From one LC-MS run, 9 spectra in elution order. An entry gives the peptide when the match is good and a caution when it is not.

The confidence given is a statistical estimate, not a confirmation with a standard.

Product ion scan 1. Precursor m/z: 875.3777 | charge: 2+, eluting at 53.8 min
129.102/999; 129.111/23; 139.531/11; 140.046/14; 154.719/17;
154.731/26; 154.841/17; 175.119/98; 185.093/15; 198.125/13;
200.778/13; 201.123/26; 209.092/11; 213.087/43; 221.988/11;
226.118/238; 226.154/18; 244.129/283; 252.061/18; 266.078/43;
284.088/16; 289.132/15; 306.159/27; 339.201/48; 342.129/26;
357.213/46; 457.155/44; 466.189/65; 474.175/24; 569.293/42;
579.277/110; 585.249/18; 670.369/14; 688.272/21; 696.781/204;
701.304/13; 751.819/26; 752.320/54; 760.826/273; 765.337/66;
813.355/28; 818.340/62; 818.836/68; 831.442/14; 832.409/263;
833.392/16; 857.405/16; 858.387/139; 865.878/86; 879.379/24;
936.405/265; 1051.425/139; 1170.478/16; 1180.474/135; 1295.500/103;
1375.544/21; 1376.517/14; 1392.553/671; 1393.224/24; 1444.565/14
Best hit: IDKPDEDGNGELC(cam)MR via the M+1 peak
Reliability: 90%
PTMs: carbamidomethylation on C13
Elemental formula: C69H113N21O28S2
Observed mass: 1748.741 Da (M+1 peak)
Residues whose order the peaks leave open: G10-E11
Peak annotations:
- 175.119: y1
- 185.093: internal-PD-CO
- 201.123: a2
- 213.087: internal-PD
- 226.154: internal-KP
- 244.129: internal-DK
- 289.132: y2-NH3
- 306.159: y2
- 339.201: b3-H2O
- 342.129: internal-PDE
- 357.213: b3
- 457.155: internal-PDED
- 466.189: y3
- 569.293: b5
- 579.277: y4
- 688.272: y12-NH3^2
- 696.781: y12^2
- 751.819: y13-H2O^2
- 752.320: y13-NH3^2
- 760.826: y13^2
- 765.337: y6
- 813.355: b7
- 818.340: y14^2
- 818.836: y14^2 iso1
- 865.878: p-H2O^2
- 879.379: y7
- 936.405: y8
- 1051.425: y9
- 1170.478: b11
- 1180.474: y10
- 1295.500: y11
- 1392.553: y12

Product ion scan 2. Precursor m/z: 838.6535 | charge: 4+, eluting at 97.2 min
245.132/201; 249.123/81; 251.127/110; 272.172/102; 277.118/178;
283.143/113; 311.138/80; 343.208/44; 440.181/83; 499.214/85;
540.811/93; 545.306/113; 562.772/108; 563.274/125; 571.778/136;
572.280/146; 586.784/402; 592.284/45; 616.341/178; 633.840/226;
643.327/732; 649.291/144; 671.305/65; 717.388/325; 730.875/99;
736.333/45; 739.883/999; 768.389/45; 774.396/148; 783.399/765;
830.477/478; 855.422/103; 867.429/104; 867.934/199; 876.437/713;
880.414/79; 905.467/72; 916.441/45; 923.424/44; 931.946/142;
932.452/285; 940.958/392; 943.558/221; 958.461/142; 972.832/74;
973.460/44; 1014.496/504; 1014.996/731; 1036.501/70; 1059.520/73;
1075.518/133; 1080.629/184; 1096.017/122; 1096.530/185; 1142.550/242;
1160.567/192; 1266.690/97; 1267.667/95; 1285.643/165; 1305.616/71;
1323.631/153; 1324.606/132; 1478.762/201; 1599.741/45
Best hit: MISKPQASDTTYFEWSPDGEHILTATTAPR via the M+1 peak
Reliability: 99%
PTMs: none
Elemental formula: C148H224N38O49S
Observed mass: 3350.585 Da (M+1 peak)
Residues whose order the peaks leave open: M1-I2, S3-D9, P17-D18, G19-E20, P29-R30
Peak annotations:
- 245.132: b2
- 249.123: internal-FE-CO
- 272.172: y2
- 277.118: internal-FE
- 283.143: internal-YF-CO
- 311.138: internal-YF
- 343.208: y3
- 440.181: internal-YFE
- 499.214: internal-PQASD
- 540.811: y10^2
- 545.306: y5
- 571.778: b11-H2O^2
- 572.280: b11-NH3^2
- 616.341: y6
- 633.840: y12^2
- 649.291: internal-PDGEHI
- 717.388: y7
- 730.875: y14-H2O^2
- 739.883: y14^2
- 774.396: y15-H2O^2
- 783.399: y15^2
- 830.477: y8
- 867.429: y16-H2O^2
- 867.934: y16-NH3^2
- 876.437: y16^2
- 931.946: y17-H2O^2
- 932.452: y17-NH3^2
- 940.958: y17^2
- 943.558: y9
- 958.461: b9
- 1014.496: y18^2
- 1014.996: y18^2 iso1
- 1059.520: b10
- 1080.629: y10
- 1096.017: y19^2
- 1142.550: b11-H2O
- 1160.567: b11
- 1266.690: y12
- 1305.616: b12-H2O
- 1323.631: b12
- 1324.606: y24-H2O^2
- 1478.762: y14
- 1599.741: b14

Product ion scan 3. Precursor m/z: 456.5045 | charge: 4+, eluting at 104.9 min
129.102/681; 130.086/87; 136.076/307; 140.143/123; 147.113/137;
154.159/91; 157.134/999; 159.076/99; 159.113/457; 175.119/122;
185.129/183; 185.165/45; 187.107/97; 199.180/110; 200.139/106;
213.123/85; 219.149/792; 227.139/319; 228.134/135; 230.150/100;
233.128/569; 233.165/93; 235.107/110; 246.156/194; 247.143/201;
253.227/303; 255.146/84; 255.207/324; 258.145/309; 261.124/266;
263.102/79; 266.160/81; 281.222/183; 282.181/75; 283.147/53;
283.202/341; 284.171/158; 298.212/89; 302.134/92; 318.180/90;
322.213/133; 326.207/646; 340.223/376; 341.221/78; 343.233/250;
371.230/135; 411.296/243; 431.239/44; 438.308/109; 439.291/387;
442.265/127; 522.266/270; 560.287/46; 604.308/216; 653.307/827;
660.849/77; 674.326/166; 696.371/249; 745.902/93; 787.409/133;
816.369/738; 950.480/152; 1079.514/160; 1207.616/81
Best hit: AIFVALKEYINEFHK via the M+1 peak
Reliability: 99%
PTMs: none
Elemental formula: C88H132N20O22
Observed mass: 1821.989 Da (M+1 peak)
Residues whose order the peaks leave open: A1-I2, V4-A5
Peak annotations:
- 129.102: y1-H2O
- 130.086: y1-NH3
- 136.076: imm. Y
- 147.113: y1
- 157.134: a2
- 185.129: b2
- 266.160: y2-H2O
- 284.171: y2
- 318.180: internal-FVA
- 371.230: internal-LKE
- 431.239: y3
- 442.265: internal-ALKE
- 560.287: y4
- 604.308: y9^2
- 660.849: y10^2
- 674.326: y5
- 745.902: y12^2
- 787.409: y6
- 950.480: y7
- 1079.514: y8
- 1207.616: y9

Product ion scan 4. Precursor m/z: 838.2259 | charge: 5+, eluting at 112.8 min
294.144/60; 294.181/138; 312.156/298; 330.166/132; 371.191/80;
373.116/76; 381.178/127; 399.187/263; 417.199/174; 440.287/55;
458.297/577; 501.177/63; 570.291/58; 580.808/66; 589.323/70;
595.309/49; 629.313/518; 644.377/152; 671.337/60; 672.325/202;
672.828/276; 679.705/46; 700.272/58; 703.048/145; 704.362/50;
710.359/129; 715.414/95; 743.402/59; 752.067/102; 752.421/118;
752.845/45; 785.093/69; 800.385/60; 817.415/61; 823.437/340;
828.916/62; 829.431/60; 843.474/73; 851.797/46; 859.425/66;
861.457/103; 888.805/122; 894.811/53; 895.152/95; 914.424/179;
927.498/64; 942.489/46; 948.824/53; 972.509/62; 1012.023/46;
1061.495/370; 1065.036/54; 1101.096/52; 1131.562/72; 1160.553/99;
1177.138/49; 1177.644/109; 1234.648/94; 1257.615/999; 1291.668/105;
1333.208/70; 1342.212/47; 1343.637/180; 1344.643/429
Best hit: KPLGYVYGNGKPTAPIHLEAFVDLTC(cam)PDC(cam)QQAWPTIK via the M+2 peak
Reliability: 90%
PTMs: carbamidomethylation on C26 and carbamidomethylation on C29
Elemental formula: C191H290N48O54S2
Observed mass: 4186.093 Da (M+2 peak)
Residues whose order the peaks leave open: K1-K11, P12-A20, L24-T25, P27-D28, C29-Q30, P34-K37
Peak annotations:
- 312.156: internal-DLT-H2O
- 330.166: internal-DLT
- 373.116: internal-C(cam)PD
- 440.287: y4-H2O
- 458.297: y4
- 501.177: internal-PDC(cam)Q
- 580.808: b11-NH3^2
- 589.323: b11^2
- 644.377: y5
- 672.325: y11^2
- 672.828: y11^2 iso1
- 700.272: internal-PDC(cam)QQA
- 703.048: b20^3
- 715.414: y6
- 752.067: b21^3
- 785.093: b22^3
- 823.437: b23^3
- 843.474: y7
- 861.457: b8-NH3
- 894.811: b25^3
- 895.152: b25^3 iso1
- 1131.562: y9
- 1177.138: b22^2
- 1177.644: b11
- 1234.648: b23^2
- 1333.208: b25-NH3^2
- 1343.637: y11
- 1344.643: y11 iso1

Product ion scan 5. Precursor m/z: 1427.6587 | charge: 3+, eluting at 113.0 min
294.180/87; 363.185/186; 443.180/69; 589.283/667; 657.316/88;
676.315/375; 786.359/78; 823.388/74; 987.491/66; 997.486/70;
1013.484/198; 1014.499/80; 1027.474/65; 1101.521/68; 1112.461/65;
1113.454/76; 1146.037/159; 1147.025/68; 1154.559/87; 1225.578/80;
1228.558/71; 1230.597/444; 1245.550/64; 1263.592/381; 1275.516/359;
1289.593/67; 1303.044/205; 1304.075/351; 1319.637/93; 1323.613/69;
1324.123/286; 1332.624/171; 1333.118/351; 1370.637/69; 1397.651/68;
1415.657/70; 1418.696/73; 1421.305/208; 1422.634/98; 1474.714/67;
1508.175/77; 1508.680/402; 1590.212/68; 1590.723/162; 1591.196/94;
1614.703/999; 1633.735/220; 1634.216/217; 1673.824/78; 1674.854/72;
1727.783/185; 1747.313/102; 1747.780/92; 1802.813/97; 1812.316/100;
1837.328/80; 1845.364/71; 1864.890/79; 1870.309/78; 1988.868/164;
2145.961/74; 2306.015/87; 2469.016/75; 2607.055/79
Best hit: GIAGDKDENISYPLTVHYC(cam)GVC(cam)TLPLEYC(cam)EFSPESEK via the M+3 peak
Reliability: 90%
PTMs: carbamidomethylation on C19, carbamidomethylation on C22 and carbamidomethylation on C29
Elemental formula: C187H281N45O64S3
Observed mass: 4279.954 Da (M+3 peak)
Residues whose order the peaks leave open: G1-D7, N9-I10, S11-Y12, P13-V16, H17-Y18, C19-V21, P25-E27, C29-E30, P33-E34, S35-K37
Peak annotations:
- 363.185: y3
- 443.180: internal-PESE
- 589.283: y5
- 657.316: b7
- 676.315: y6
- 786.359: b8
- 823.388: y7
- 987.491: b18^2
- 1013.484: b10
- 1112.461: y9
- 1225.578: b22^2
- 1245.550: b12-H2O
- 1263.592: b12
- 1275.516: y10
- 1303.044: y21^2
- 1323.613: b24-H2O^2
- 1324.123: b24-NH3^2
- 1332.624: b24^2
- 1333.118: b24^2 iso1
- 1508.175: y25^2
- 1508.680: y25^2 iso1
- 1614.703: y13
- 1673.824: b16
- 1727.783: y14
- 1802.813: y30-NH3^2
- 1845.364: b32^2
- 1988.868: y16

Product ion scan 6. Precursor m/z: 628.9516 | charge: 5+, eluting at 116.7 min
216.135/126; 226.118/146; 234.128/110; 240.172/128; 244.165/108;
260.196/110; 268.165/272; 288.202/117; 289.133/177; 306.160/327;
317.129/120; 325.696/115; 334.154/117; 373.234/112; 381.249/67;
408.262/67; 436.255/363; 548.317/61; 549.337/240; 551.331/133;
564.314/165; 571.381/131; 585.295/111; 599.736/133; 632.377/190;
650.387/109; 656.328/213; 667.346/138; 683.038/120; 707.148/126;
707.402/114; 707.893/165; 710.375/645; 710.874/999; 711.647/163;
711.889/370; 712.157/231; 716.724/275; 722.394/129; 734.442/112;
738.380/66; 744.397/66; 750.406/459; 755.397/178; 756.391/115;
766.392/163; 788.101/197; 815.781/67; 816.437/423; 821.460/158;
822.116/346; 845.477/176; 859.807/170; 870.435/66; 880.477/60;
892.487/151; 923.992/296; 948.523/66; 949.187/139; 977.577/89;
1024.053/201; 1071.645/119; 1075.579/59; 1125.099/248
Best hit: GAPAPGILTLTTSLSKPFC(cam)HLDKYPTLLK via the M+1 peak
Reliability: 99%
PTMs: carbamidomethylation on C19
Elemental formula: C145H235N35O40S
Observed mass: 3139.722 Da (M+1 peak)
Residues whose order the peaks leave open: G1-P3, P5-I7, L8-T9, S13-L14, P17-L21, D22-K23, P25-L27, L28-K29
Peak annotations:
- 226.118: b3
- 260.196: y2
- 268.165: internal-PGI
- 381.249: internal-PGIL
- 436.255: internal-PAPGI
- 549.337: internal-PAPGIL
- 564.314: b7
- 571.381: y5
- 683.038: y17^3
- 716.724: y18^3
- 734.442: y6
- 750.406: y19^3
- 788.101: y20^3
- 816.437: y13^2
- 880.477: y14^2
- 923.992: y15^2
- 948.523: y25^3
- 977.577: y8
- 1024.053: y17^2
- 1125.099: y19^2

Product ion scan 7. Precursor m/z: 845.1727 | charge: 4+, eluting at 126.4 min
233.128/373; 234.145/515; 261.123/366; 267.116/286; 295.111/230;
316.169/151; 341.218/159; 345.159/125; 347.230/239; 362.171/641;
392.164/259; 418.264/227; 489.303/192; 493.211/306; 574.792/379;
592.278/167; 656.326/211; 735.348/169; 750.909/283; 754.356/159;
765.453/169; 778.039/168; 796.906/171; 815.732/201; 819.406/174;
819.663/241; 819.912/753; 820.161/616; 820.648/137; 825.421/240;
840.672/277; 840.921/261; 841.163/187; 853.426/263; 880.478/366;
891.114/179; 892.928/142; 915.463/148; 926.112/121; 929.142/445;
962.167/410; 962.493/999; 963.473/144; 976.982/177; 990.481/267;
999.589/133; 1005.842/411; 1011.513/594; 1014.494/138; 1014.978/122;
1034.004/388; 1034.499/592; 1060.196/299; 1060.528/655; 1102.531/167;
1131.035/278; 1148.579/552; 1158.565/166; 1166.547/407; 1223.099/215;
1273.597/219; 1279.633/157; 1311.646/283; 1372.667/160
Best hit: TPYMVNLLLAGHSSNEGPALYHMDYLAALSK via the M+1 peak
Reliability: 99%
PTMs: none
Elemental formula: C152H234N38O45S2
Observed mass: 3376.662 Da (M+1 peak)
Residues whose order the peaks leave open: S14-E16, P18-A19, Y25-L26, S30-K31
Peak annotations:
- 233.128: internal-PY-CO
- 234.145: y2
- 261.123: internal-PY
- 267.116: internal-YM-CO
- 295.111: internal-YM
- 341.218: internal-NLL
- 345.159: internal-MVN
- 347.230: y3
- 362.171: b3
- 392.164: internal-PYM
- 418.264: y4
- 489.303: y5
- 493.211: b4
- 574.792: y10^2
- 592.278: b5
- 656.326: y11^2
- 735.348: y20^3
- 754.356: y21^3
- 765.453: y7
- 778.039: y22^3
- 796.906: y14^2
- 815.732: y23^3
- 819.406: b7
- 819.663: y30^4
- 819.912: y30^4 iso1
- 820.161: y30^4 iso2
- 825.421: y15^2
- 840.672: p-NH3^4
- 840.921: p-NH3^4 iso1
- 853.426: y24^3
- 880.478: y8
- 891.114: y25^3
- 892.928: b17^2
- 915.463: b8-NH3
- 929.142: y26^3
- 962.167: y27^3
- 962.493: y27^3 iso1
- 963.473: b26^3
- 976.982: b19^2
- 990.481: y18^2
- 1005.842: y28^3
- 1011.513: y9
- 1034.004: y19^2
- 1034.499: y19^2 iso1
- 1060.196: y29^3
- 1060.528: y29^3 iso1
- 1102.531: y20^2
- 1131.035: y21^2
- 1148.579: y10
- 1166.547: y22^2
- 1223.099: y23^2
- 1279.633: y24^2
- 1311.646: y11

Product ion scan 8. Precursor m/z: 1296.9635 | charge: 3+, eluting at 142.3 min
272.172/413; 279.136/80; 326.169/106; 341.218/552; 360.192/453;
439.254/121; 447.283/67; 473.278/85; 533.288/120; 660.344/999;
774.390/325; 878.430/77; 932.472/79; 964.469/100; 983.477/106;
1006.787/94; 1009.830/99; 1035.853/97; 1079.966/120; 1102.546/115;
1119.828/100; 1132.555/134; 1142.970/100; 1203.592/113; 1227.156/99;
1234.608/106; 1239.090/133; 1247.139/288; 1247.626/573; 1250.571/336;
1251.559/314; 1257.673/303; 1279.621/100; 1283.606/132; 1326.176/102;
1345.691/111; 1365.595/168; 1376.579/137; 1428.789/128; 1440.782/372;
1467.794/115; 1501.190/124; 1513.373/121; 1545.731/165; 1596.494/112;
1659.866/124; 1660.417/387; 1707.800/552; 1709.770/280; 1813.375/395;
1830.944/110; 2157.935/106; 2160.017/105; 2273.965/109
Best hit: VYPIPDLLILADKYDPYTC(cam)SALDC(cam)QSTNPGSFPR via the M+2 peak
Reliability: 60%
Observed mass: 3887.869 Da (M+2 peak)
Peak annotations:
- 272.172: y2
- 326.169: internal-IPD
- 360.192: b3
- 439.254: internal-IPDL
- 473.278: b4
- 660.344: y6
- 774.390: y7
- 1250.571: y11
- 1365.595: y12
- 1707.800: y30^2
- 2157.935: y19

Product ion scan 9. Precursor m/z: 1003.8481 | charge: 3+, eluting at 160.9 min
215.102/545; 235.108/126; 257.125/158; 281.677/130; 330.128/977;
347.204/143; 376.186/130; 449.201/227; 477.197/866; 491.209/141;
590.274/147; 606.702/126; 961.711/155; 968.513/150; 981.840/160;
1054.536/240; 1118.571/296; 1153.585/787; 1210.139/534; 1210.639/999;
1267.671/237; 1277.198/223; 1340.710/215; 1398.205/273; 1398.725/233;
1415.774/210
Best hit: DVDFIIAEYYEHVEEAVWAVELLKK via the M+1 peak
Reliability: 60%
Observed mass: 3008.522 Da (M+1 peak)
Peak annotations:
- 215.102: b2
- 330.128: b3
- 376.186: internal-DFI
- 449.201: a4
- 477.197: b4
- 590.274: b5
- 1153.585: y19^2
- 1210.139: y20^2
- 1210.639: y20^2 iso1

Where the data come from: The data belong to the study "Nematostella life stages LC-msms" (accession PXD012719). The sample originates from Nematostella vectensis. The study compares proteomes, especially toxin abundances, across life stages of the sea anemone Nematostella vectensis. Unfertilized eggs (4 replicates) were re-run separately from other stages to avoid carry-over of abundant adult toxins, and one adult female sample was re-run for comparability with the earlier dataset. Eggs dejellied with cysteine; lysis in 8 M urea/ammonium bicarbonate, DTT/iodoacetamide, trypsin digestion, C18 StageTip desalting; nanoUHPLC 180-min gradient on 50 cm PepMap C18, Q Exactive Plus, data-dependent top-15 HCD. Digestion: trypsin. Peptide fragmentation: HCD.